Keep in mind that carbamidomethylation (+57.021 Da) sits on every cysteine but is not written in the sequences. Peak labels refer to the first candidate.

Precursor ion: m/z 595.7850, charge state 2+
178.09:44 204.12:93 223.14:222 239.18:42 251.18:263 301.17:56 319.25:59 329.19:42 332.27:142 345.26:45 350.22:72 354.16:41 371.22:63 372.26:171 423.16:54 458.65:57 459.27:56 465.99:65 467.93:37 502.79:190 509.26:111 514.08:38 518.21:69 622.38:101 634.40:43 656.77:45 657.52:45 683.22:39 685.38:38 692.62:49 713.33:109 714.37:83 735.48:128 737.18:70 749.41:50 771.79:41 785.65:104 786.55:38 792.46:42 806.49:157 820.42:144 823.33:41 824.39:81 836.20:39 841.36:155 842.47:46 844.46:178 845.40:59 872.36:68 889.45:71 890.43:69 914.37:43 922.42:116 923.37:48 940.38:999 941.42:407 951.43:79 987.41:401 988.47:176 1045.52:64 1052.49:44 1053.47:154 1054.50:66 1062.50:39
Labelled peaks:
| m/z | ion |
|---|---|
| 940.38 | y8 |
| 941.42 | y8 iso1 |
| 987.41 | b8 |
| 251.18 | b2 |
| 223.14 | a2 |
| 988.47 | b8 iso1 |
| 841.36 | y7 |
| 1053.47 | y9 |
| 332.27 | b3-H2O |
| 922.42 | y8-H2O |
| 713.33 | y6 |
| 204.12 | y2 |
| 824.39 | y7-NH3 |
| 350.22 | b3 |
| 872.36 | b7 |
| 1054.50 | y9 iso1 |
| 319.25 | y3 |
| 301.17 | y3-H2O |
| 842.47 | y7 iso1 |
| 823.33 | y7-H2O |
Sequences that fit:
  HIVQSCFN(+0.98)GK 99%
PTMs: deamidation on N8
Chemical formula: C51H79N15O16S
Monoisotopic mass: 1189.5550 Da
Precursor mass error: +0.4 ppm
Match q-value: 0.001
Species: Bdellovibrio bacteriovorus

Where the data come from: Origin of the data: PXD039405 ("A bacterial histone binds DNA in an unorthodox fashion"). Sample details: organism: Bdellovibrio bacteriovorus; material: cells; extract: sucrose gradient top fraction (soluble cytosolic proteins); method: LTQ Orbitrap Velos, CID, 120 min stepped gradient. Proteins were proteolysed with trypsin. Acquired with CID fragmentation. Expect fragment mass errors of up to 0.5 m/z.